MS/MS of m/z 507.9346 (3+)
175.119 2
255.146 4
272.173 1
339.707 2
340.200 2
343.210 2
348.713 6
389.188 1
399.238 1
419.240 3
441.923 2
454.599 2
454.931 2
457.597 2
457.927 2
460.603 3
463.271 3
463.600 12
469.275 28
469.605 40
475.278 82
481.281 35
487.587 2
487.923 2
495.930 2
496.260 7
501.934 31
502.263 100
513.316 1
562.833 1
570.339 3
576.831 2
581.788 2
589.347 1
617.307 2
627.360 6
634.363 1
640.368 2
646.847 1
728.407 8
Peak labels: no assignments
First choice: unknown

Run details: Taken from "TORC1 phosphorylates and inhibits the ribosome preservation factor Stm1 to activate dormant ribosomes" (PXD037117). The study covers Saccharomyces cerevisiae and Homo sapiens. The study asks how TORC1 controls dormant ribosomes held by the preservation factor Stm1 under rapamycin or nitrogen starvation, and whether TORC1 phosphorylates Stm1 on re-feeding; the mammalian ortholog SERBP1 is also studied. Conditions of this sample: extract: phosphopeptides (Fe(III)-IMAC enrichment). MS/MS acquired on Orbitrap Fusion Lumos.